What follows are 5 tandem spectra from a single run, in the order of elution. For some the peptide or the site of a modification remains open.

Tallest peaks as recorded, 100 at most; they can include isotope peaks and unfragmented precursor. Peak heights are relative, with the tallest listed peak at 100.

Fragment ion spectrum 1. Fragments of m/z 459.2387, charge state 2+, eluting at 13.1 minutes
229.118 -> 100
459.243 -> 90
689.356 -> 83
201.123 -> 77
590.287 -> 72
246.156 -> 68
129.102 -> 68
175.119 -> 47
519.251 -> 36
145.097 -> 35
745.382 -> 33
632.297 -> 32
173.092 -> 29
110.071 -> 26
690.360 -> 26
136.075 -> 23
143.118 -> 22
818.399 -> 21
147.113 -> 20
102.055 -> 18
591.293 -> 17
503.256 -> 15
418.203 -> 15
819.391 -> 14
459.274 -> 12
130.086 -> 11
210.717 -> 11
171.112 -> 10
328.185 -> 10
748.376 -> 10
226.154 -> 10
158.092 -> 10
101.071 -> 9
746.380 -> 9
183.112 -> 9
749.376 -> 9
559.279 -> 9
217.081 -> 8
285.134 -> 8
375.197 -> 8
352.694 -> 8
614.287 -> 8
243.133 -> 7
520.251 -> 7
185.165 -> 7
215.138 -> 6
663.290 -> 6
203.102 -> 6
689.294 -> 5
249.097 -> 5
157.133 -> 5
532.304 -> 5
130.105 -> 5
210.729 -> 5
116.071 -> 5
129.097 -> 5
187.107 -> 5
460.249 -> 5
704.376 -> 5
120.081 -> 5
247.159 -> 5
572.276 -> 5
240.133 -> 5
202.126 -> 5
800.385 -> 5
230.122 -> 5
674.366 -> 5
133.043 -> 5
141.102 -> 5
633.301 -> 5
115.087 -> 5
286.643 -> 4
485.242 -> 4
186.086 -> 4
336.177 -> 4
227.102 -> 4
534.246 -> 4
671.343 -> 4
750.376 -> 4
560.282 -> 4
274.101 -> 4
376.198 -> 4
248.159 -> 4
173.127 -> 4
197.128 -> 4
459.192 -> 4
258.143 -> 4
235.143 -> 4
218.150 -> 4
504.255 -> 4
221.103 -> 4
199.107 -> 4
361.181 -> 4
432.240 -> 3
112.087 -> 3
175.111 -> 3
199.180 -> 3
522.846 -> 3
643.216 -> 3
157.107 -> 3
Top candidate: EVVADQTR [less likely] or VEVADQTR [less likely]
Two adjacent residues could be the other way round.
Annotated peaks, assuming the first: y1 = 175.119; y4 = 519.251; y5 = 590.287; y6 = 689.356; b2 = 229.118; b3 = 328.185; y1-H2O = 157.107; y1-NH3 = 158.092; y5-H2O = 572.276; y5-H2O++ = 286.643; y6-H2O = 671.343; y6-H2O++ = 336.177; a1 = 102.055; a2 = 201.123; Imm-Q = 101.071; Imm-R-NH3 = 112.087; a2 isotope = 202.126; b2 isotope = 230.122; y4 isotope = 520.251; y5 isotope = 591.293; y6 isotope = 690.360

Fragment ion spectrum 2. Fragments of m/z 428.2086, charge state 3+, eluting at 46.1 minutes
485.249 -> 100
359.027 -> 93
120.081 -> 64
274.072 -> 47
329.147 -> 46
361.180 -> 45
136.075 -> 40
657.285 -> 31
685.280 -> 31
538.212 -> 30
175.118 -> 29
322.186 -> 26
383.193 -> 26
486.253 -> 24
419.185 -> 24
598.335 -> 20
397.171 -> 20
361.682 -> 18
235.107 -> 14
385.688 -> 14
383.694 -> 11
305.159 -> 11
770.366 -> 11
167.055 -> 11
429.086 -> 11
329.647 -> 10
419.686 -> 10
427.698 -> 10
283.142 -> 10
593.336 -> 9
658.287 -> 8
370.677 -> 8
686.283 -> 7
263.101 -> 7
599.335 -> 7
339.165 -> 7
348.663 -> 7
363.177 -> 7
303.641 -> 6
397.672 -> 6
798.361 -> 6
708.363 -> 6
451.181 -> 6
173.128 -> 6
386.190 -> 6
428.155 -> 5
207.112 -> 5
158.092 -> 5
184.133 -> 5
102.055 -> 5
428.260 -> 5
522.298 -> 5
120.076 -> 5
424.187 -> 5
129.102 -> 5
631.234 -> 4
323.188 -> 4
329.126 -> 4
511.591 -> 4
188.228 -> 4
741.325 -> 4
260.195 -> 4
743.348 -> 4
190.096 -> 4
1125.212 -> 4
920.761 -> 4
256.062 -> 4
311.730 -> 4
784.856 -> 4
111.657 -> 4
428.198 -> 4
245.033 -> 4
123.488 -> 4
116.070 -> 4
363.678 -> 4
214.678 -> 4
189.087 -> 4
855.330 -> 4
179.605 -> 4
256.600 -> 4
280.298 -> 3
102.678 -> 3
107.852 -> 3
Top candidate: unknown

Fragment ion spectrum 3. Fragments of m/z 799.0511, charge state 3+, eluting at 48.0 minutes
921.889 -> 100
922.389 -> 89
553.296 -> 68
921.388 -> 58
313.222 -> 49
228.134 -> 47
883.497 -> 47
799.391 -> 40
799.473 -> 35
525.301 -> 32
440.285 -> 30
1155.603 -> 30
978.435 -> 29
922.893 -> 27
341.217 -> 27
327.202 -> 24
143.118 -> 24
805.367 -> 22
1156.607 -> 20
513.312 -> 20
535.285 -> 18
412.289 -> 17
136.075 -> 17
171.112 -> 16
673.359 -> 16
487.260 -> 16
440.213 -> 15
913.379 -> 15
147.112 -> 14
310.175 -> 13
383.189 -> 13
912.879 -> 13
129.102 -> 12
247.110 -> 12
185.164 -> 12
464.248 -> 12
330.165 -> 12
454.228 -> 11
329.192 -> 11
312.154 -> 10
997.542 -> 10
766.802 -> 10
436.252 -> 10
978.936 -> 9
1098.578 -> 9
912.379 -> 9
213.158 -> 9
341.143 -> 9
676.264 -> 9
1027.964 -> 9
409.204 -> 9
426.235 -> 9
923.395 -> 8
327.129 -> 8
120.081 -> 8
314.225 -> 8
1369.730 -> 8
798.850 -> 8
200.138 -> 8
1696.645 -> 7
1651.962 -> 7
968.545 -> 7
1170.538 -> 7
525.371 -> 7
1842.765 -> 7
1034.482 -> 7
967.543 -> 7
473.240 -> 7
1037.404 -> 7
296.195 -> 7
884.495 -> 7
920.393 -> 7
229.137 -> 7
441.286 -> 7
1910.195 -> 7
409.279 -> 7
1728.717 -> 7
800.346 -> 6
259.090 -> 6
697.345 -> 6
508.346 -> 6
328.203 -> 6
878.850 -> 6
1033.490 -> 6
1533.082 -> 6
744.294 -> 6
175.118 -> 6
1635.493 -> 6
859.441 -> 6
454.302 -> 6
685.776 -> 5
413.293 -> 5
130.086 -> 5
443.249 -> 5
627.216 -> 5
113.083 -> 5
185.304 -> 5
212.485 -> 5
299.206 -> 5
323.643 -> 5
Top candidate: none found
Part of the spectrum fits: EVTLGTNPISVSAPGR/2 at m/z 799.43, with y1 = 175.118; y3 = 329.192; b3 = 330.165; b4 = 443.249; y5 = 487.260; y7 = 673.359; y9 = 883.497; y10 = 997.542

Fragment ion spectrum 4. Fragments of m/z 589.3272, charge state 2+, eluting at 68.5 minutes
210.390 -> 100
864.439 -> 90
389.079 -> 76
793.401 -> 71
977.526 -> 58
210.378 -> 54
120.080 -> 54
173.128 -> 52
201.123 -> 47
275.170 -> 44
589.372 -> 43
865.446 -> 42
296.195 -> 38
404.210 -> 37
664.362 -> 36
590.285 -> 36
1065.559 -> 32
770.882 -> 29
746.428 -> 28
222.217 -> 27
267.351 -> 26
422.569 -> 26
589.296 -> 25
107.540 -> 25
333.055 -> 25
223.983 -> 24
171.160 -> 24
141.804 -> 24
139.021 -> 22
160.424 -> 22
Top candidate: no confident match

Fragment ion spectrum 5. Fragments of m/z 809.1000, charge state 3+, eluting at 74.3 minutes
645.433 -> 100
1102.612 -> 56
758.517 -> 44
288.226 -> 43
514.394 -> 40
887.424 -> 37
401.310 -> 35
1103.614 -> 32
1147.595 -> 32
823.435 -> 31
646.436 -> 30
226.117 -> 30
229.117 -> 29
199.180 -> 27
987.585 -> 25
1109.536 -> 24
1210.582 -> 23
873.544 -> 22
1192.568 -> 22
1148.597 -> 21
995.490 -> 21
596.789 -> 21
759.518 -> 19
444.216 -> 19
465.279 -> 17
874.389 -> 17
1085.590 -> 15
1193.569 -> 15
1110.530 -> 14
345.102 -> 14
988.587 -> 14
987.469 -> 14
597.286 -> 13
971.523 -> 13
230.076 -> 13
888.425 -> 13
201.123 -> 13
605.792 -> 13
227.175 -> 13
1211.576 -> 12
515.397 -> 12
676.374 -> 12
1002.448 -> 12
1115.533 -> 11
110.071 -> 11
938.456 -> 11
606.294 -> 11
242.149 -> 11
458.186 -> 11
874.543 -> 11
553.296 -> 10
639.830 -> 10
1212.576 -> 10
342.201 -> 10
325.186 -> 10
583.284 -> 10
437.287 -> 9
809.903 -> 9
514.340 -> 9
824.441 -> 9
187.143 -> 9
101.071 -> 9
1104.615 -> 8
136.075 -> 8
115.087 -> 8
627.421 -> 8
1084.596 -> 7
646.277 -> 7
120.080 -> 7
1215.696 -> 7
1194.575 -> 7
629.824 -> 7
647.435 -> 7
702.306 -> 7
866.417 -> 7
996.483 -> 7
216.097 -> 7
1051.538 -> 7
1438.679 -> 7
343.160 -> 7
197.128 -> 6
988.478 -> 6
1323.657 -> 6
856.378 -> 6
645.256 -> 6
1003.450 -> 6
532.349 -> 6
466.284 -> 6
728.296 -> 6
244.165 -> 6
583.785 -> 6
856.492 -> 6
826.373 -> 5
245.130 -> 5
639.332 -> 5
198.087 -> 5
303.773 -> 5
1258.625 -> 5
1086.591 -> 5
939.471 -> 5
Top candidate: none found

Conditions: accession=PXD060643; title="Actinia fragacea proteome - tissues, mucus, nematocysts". The sample was obtained from Actinia fragacea. For digestion, trypsin was used. Instrument | Q Exactive HF.